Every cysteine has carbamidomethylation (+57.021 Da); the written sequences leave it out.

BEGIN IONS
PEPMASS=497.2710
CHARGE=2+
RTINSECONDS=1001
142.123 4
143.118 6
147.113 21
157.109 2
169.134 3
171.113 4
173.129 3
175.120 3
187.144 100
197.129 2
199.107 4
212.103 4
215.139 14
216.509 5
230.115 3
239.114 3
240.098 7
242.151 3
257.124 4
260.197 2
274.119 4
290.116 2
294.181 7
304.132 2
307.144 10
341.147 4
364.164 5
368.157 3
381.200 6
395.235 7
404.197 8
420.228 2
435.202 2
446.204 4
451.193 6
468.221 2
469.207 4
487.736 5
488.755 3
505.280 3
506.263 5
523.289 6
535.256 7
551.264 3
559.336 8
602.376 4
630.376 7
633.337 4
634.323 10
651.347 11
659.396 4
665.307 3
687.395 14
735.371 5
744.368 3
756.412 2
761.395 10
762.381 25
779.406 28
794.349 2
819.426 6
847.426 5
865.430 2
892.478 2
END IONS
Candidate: TLQQQTFK [probable] or RIAAFAGCK [unlikely]
PTMs: none
Molecular formula: C44H72N12O14
Fragment matches (top candidate): [(147.11, "y1+"), (294.18, "y2+"), (523.29, "y4+"), (651.35, "y5+"), (779.41, "y6+"), (215.14, "b2+"), (847.43, "b7+"), (505.28, "y4-H2O+"), (506.26, "y4-NH3+"), (633.34, "y5-H2O+"), (634.32, "y5-NH3+"), (761.40, "y6-H2O+"), (762.38, "y6-NH3+"), (381.20, "y6-H2O++"), (197.13, "b2-H2O+"), (187.14, "a2+"), (488.76, "prec-NH3++"), (212.10, "internal QT-H2O"), (230.12, "internal QT"), (242.15, "internal LQ"), (257.12, "internal QQ")]
Further peaks fit a co-eluting peptide: TPENFPCK [z=2] - b2+ 199.11, y2+ 307.14, y3+ 404.20, y4+ 551.26, y5+ 665.31, y6+ 794.35

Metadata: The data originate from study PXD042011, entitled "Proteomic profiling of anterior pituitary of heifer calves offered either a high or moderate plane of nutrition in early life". Sample origin: Bos taurus. The sample: material: anterior pituitary; treatment: high plane of nutrition; time: 21 weeks of age. The enzyme used for digestion was trypsin. For these measurements the instrument was Q Exactive HF and fragmentation was done by HCD.